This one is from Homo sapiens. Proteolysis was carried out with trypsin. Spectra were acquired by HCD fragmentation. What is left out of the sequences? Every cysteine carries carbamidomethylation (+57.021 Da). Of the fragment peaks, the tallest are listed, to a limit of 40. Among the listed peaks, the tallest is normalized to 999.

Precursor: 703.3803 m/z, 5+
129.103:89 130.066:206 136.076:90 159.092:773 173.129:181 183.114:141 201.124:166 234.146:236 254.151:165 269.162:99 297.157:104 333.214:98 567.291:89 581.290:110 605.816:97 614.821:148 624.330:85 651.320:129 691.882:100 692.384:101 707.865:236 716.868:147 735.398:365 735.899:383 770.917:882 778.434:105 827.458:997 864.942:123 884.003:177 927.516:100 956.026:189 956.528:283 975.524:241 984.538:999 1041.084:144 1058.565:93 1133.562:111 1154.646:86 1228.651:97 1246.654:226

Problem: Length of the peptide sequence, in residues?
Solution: Length: 31 residues.

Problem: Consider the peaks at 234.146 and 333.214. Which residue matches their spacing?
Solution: Measured gap 99.068 versus residue mass 99.068: a match to valine (V).

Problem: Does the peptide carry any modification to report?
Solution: No modification to report.

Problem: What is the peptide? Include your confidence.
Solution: ISAPQERLYSTWIGGSILASLDTFKKMWVSK [0.99]

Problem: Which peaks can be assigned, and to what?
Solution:
234.146,y2
333.214,y3
778.434,y6
1154.646,y9
691.882,y11^2
735.398,y12^2
770.917,y13^2
827.458,y14^2
884.003,y15^2
927.516,y16^2
956.026,y17^2
984.538,y18^2
1041.084,y19^2
201.124,b2
1058.565,b9
1246.654,b11
716.868,b12^2
129.103,y1-18
975.524,y18-18^2
183.114,b2-18
254.151,b3-18
614.821,b11-18^2
707.865,b12-18^2
864.942,b16-18^2
173.129,a2
297.157,internal-APQ
136.076,imm Y
159.092,imm W
692.384,y11^2 iso1
735.899,y12^2 iso1
956.528,y17^2 iso1

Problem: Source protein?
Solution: Beta-centractin (ACTR1B, P42025), residues 330 to 360; the same sequence is also encoded elsewhere (other genes: 1).